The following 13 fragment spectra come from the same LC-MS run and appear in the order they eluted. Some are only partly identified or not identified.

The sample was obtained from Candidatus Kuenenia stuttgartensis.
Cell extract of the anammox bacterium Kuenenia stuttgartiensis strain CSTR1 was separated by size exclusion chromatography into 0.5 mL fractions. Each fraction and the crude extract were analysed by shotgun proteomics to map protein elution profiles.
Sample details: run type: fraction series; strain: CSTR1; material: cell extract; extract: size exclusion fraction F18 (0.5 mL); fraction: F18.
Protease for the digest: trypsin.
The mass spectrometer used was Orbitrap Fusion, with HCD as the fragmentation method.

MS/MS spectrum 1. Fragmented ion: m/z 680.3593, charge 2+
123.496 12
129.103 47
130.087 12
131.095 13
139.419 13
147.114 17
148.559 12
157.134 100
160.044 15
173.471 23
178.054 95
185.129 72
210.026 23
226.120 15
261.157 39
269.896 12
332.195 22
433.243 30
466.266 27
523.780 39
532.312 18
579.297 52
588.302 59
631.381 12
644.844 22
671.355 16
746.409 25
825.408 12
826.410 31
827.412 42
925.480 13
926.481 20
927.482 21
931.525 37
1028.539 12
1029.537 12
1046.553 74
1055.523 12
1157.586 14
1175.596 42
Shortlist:
#1 ALEN[Deamidated]GKDVVTANK (prob. 99%)
Protein match: Homoserine dehydrogenase (hom, Q1Q4Z4)
Organism: Kuenenia stuttgartiensis
Observed mass: 1358.704 Da
Order taken from the database: G5-K6
Matched peaks:
  157.134 a2+
  1046.553 y10+
  185.129 b2+
  588.302 y11++
  579.297 y11-H2O++
  129.103 y1-H2O+
  1175.596 y11+
  523.780 y10++
  261.157 y2+
  931.525 y9+
  433.243 y4+
  466.266 y9++
  746.409 y7+
  332.195 y3+
  644.844 y12++
  927.482 b9+
  532.312 y5+
  147.114 y1+
  671.355 parent-H2O++
  1157.586 y11-H2O+
  631.381 y6+
  130.087 y1-NH3+
  1029.537 b10+ M+1
  1028.539 b10+

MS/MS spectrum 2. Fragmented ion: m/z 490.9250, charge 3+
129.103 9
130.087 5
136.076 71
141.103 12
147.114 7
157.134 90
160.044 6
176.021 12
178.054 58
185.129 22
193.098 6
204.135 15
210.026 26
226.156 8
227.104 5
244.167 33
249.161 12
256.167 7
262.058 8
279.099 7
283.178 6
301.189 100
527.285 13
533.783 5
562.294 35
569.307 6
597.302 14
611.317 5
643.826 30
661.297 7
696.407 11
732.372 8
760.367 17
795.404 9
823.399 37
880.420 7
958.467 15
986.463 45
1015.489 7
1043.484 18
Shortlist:
#1 AIYPDREVPE[Carbamidomethyl]PK (prob. 35%)
Observed mass: 1469.753 Da
Matched peaks:
  157.134 a2+
  136.076 imm(Y)
  562.294 y9++
  244.167 y2+
  643.826 y10++
  185.129 b2+
  597.302 internal PDREV
  527.285 y4+
  129.103 y1-H2O+
  226.156 y2-H2O+
  147.114 y1+
  130.087 y1-NH3+

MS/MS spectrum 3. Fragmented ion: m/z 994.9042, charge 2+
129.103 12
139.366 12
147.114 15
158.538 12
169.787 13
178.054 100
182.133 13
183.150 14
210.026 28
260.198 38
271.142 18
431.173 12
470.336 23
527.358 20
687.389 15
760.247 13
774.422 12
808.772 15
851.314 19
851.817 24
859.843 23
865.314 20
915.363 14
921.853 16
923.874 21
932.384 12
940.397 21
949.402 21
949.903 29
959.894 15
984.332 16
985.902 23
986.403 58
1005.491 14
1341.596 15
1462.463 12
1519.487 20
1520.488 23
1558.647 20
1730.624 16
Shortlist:
#1 AAQC[Carbamidomethyl]GC[Carbamidomethyl]GGAEC[Carbamidomethyl]ASC[Carbamidomethyl]GPILK and a sodium ion in place of a proton (+21.982 Da), position not fixed by the fragments (prob. 90%)
Observed mass: 1987.794 Da
Matched peaks:
  986.403 parent-NH3++
  260.198 y2+
  1520.488 b15+ M+1
  470.336 y4+
  985.902 parent-H2O++
  859.843 y16++
  923.874 y17++
  527.358 y5+
  1558.647 y15+
  1519.487 b15+
  271.142 b3+
  984.332 b10+
  1341.596 y13+
  687.389 y6+
  147.114 y1+
  915.363 y17-NH3++
  1005.491 y9+
  129.103 y1-H2O+
  1462.463 b14+
  431.173 b4+
  774.422 y7+

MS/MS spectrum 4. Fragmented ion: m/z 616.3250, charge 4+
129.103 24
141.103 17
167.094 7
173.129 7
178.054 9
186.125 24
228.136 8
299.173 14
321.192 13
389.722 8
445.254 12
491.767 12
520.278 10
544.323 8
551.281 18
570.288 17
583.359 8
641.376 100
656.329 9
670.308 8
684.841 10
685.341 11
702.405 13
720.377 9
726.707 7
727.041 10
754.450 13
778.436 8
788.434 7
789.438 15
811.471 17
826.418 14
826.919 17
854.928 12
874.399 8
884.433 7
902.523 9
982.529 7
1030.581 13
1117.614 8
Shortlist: no reliable match
Observed mass: 2461.271 Da

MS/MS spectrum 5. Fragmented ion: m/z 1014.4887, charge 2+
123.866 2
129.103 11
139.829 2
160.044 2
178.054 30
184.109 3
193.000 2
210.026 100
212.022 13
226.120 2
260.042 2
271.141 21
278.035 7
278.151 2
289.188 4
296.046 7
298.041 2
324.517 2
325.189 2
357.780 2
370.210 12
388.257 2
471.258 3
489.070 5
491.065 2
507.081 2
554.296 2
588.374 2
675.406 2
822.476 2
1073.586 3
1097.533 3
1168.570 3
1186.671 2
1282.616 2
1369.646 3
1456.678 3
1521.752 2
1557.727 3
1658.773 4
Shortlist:
#1 [Carbamidomethyl]-VNVTTSSNAC[Carbamidomethyl]DFSSLVAAK (prob. 70%)
Observed mass: 2026.963 Da
Matched peaks:
  271.141 b2+
  370.210 b3+
  129.103 a1+
  1658.773 y16+
  289.188 y3+
  1456.678 y14+
  1369.646 y13+
  1557.727 y15+
  1097.533 y10+
  1168.570 y11+
  471.258 b4+
  675.406 y7+
  1282.616 y12+
  388.257 y4+
  554.296 b5-H2O+
  588.374 y6+
  822.476 y8+

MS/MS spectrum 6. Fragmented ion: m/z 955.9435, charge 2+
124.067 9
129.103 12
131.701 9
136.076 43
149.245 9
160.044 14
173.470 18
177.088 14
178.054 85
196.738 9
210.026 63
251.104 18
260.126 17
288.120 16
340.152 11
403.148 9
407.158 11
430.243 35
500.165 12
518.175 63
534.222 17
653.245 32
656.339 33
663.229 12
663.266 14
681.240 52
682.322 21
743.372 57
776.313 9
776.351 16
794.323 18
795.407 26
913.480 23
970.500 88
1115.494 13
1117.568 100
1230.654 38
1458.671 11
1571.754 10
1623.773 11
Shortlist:
#1 [Carbamidomethyl]-TEDDYLFGGISPEPSAR (prob. 50%)
#2 TE[Carbamidomethyl]DDYLFGGISPEPSAR (prob. 15%)
Observed mass: 1909.872 Da
Matched peaks (first sequence):
  1117.568 y11+
  970.500 y10+
  518.175 b4+
  743.372 y7+
  681.240 b5+
  136.076 imm(Y)
  1230.654 y12+
  430.243 y4+
  656.339 y6+
  653.245 a5+
  913.480 y9+
  794.323 b6+
  260.126 a2+
  288.120 b2+
  663.229 b5-H2O+
  500.165 b4-H2O+
  1623.773 y15+
  403.148 b3+
  776.313 b6-H2O+

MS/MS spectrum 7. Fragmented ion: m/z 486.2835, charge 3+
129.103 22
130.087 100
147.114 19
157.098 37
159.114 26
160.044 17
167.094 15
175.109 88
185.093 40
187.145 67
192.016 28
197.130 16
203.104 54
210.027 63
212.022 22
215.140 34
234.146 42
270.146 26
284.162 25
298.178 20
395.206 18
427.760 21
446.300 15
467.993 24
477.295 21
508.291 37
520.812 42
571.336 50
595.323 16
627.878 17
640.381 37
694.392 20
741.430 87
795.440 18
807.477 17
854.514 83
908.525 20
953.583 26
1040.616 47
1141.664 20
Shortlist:
#1 TTLTSVITH[Carbamidomethyl]VLSK (prob. 90%)
Observed mass: 1455.829 Da
Order taken from the database: V10-L11
Matched peaks:
  130.087 y1-NH3+
  175.109 a2+
  741.430 y6+
  854.514 y7+
  203.104 b2+
  571.336 y10++
  1040.616 y9+
  520.812 y9++
  234.146 y2+
  185.093 b2-H2O+
  508.291 internal VITH[Carbamidomethyl]
  640.381 y5+
  215.140 y4-NH3++
  953.583 y8+
  129.103 y1-H2O+
  427.760 y7++
  477.295 y8++
  298.178 b3-H2O+
  1141.664 y10+
  147.114 y1+
  395.206 internal TH[Carbamidomethyl]V
  627.878 y11++
  446.300 y4+

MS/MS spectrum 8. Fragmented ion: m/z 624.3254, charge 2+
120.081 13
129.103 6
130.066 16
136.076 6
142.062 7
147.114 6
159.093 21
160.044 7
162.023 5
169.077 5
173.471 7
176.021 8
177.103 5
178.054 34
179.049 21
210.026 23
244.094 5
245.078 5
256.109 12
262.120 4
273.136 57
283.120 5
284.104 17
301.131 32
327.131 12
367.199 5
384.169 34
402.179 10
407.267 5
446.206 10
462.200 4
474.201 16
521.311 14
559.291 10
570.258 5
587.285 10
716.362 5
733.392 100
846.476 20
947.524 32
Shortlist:
#1 NWTIPDNFLK (prob. 99%)
Observed mass: 1246.636 Da
Order taken from the database: N1-W2, P5-D6, F8-L9
Matched peaks:
  733.392 y6+
  273.136 a2+
  384.169 b3-H2O+
  947.524 y8+
  301.131 b2+
  159.093 imm(W)
  846.476 y7+
  284.104 b2-NH3+
  474.201 internal PDNF
  521.311 y4+
  120.081 imm(F)
  327.131 internal PDN
  402.179 b3+
  587.285 internal PDNFL
  147.114 y1+
  129.103 y1-H2O+
  367.199 y6++
  407.267 y3+
  283.120 b2-H2O+
  716.362 y6-NH3+
  262.120 internal NF

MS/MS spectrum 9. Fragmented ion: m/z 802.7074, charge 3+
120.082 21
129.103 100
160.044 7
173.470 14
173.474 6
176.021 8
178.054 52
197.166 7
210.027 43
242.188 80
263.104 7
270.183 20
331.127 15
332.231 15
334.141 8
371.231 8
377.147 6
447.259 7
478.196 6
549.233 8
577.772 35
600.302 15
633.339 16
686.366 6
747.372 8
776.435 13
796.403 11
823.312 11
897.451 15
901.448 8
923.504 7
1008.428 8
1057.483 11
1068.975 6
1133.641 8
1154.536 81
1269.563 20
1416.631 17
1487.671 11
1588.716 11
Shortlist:
#1 [Carbamidomethyl]-VLTNDFATAFDPC[Carbamidomethyl]TYWDGKK (prob. 70%)
Observed mass: 2405.100 Da
Matched peaks:
  129.103 a1+
  1154.536 y9+
  242.188 a2+
  577.772 y9++
  120.082 imm(F)
  270.183 b2+
  1269.563 y10+
  1416.631 y11+
  633.339 y5+
  600.302 b5+
  897.451 y7+
  332.231 y3+
  331.127 internal TND
  796.403 y6+
  1588.716 y13+
  823.312 internal PC[Carbamidomethyl]TYWD
  1487.671 y12+
  1057.483 y8+
  901.448 b8-H2O+
  371.231 b3+
  334.141 internal DFA
  747.372 b6+
  263.104 internal DF
  447.259 y4+
  478.196 internal TNDF
  377.147 internal NDF
  1068.975 y18++

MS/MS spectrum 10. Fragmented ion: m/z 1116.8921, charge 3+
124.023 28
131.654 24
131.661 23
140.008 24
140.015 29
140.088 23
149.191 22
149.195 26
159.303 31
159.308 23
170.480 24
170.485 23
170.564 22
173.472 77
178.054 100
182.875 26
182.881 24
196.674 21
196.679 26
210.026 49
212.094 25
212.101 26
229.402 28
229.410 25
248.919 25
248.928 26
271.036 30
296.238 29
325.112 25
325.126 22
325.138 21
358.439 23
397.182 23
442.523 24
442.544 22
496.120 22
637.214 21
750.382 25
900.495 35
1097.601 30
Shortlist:
#1 RQQETIDLIASENIC[Carbamidomethyl]SLAVQEAQGSLMTNK as its M+1 isotope (prob. 40%)
Observed mass: 3347.654 Da (M+1 peak)
Matched peaks:
  1097.601 b9+
  750.382 y7+

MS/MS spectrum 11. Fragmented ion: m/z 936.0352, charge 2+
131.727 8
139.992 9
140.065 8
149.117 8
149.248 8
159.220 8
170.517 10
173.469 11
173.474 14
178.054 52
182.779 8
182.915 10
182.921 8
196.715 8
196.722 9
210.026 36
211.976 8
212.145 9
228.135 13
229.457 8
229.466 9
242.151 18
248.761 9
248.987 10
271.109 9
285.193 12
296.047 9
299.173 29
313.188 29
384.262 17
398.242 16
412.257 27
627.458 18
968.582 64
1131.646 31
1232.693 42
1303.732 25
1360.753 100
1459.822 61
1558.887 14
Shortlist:
#1 AIGAVVGATYPEDILILR (prob. 99%)
Protein match: Orotidine 5'-phosphate decarboxylase (pyrF, Q1Q1G1)
Organism: Kuenenia stuttgartiensis
Observed mass: 1870.056 Da
Order taken from the database: A1-G3, P11-D13, I14-R18
Matched peaks:
  1360.753 y12+
  968.582 y8+
  1459.822 y13+
  1232.693 y10+
  1131.646 y9+
  313.188 b4+
  412.257 b5+
  1303.732 y11+
  242.151 b3+
  627.458 y5+
  384.262 y3-NH3+
  1558.887 y14+
  228.135 internal GAV
  285.193 a4+

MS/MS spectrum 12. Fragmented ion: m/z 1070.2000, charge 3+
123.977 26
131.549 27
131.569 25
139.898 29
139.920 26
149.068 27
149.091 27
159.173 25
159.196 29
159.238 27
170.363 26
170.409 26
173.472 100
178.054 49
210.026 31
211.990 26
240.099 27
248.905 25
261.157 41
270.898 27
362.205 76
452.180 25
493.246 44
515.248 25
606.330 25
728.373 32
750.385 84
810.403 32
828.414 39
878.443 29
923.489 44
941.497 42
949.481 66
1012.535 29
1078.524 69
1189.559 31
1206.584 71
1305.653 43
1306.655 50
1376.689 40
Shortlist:
#1 QQETIDLIASENIC[Carbamidomethyl]SLAVQEAQGSLM[Oxidation]TNK as its M+1 isotope (prob. 55%)
Observed mass: 3207.578 Da (M+1 peak)
Matched peaks:
  362.205 y3+
  923.489 b8-H2O+
  941.497 b8+
  261.157 y2+
  828.414 b7+
  810.403 b7-H2O+
  1012.535 b9+
  240.099 b2-NH3+

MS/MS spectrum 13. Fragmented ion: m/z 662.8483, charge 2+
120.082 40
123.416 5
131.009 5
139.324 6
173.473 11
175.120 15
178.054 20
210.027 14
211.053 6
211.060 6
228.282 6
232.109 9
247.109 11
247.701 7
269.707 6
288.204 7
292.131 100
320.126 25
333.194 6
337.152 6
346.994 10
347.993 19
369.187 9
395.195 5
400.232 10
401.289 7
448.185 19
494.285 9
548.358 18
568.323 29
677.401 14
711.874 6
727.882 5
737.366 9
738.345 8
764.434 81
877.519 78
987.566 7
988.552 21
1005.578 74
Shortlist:
#1 [Carbamidomethyl]-DFQLSEFLIR (prob. 65%)
#2 D[Carbamidomethyl]FQLSEFLIR (prob. 5%)
Observed mass: 1323.682 Da
Matched peaks (first sequence):
  292.131 a2+
  764.434 y6+
  877.519 y7+
  1005.578 y8+
  120.082 imm(F)
  320.126 b2+
  988.552 y8-NH3+
  448.185 b3+
  548.358 y4+
  175.120 y1+
  677.401 y5+
  494.285 y8-H2O++
  288.204 y2+
  401.289 y3+
  987.566 y8-H2O+